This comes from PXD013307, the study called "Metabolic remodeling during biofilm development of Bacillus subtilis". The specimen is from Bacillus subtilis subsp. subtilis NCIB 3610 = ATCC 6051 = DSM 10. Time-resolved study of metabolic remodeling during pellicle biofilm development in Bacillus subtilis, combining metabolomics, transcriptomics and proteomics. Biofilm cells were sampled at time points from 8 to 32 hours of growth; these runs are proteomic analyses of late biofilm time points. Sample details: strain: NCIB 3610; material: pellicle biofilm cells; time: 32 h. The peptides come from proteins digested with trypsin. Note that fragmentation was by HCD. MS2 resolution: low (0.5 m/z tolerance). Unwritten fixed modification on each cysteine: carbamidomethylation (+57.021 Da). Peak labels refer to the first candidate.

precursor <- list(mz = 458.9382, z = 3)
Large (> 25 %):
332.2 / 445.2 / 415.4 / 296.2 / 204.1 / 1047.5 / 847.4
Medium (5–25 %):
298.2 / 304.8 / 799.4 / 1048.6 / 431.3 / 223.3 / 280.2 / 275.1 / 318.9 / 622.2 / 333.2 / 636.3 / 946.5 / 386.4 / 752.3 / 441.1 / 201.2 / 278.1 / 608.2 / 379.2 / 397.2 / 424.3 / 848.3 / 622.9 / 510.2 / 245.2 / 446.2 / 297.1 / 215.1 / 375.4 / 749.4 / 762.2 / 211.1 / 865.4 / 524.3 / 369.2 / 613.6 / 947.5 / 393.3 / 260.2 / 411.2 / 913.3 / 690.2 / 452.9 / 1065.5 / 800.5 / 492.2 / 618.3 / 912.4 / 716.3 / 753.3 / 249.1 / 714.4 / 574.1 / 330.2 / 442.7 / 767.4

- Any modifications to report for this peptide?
  Negative.

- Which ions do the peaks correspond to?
  204.1 = y2; 211.1 = b2; 223.3 = y5++; 275.1 = y3; 304.8 = y6++; 332.2 = y4; 375.4 = b8-H2O++; 393.3 = b4-H2O; 411.2 = b4; 424.3 = y9-H2O++; 445.2 = y5; 446.2 = y5 M+1; 492.2 = b5-H2O; 510.2 = b5; 524.3 = y11-H2O++; 608.2 = y6; 749.4 = b8-H2O; 752.3 = y8; 753.3 = y8 M+1; 767.4 = b8; 865.4 = y9; 912.4 = b9-H2O; 1065.5 = y11

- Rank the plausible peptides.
  IPVTVLSGYLGAGK
Confidence in the match: 99%
Other possibilities: none

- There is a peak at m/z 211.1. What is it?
  The peak at m/z 211.1 comes from b2, that is, the first 2 residues (IP), charge 1+.

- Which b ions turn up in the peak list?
  b2, b4, b5 and b8.